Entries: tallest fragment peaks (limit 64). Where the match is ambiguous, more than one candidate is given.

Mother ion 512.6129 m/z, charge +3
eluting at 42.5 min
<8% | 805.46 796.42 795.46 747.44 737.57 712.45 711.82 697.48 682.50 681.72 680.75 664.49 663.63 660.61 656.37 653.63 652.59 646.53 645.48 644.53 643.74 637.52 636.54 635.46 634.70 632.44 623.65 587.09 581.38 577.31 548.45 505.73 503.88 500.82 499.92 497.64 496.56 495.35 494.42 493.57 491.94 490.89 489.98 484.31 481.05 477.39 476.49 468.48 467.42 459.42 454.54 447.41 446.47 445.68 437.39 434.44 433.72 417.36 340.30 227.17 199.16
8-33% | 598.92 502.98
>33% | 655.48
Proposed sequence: IILTGQM[Oxidation]HGPDLPK [fairly high]
Theoretical neutral mass: 1534.8177 Da
Precursor mass error: -0.6 ppm
Share of listed intensity explained: 44%
Bond coverage: 4 of 13
Organism: Clostridioides difficile
Precursor neutral mass: 1534.817 Da
Order taken from the database: G5-K14
Peaks accounted for: 548.45 y10++; 598.92 y11++; 655.48 y12++; 711.82 y13++; 199.16 a2+

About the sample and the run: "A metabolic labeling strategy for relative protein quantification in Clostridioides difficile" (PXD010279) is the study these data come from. The sample derives from Clostridioides difficile 630. Recorded for this sample: strain: 630Δerm; material: cells; extract: cytosolic protein fraction; medium: brain heart infusion (BHI) complex medium; time: late exponential phase; internal standard: 15N-labelled cells grown on 15N-CDCM. Proteins were cut into peptides with trypsin. Fragmentation was carried out by CID, with LTQ Orbitrap Velos as the instrument. Fragments were measured at unit resolution, so match them within 0.5 m/z.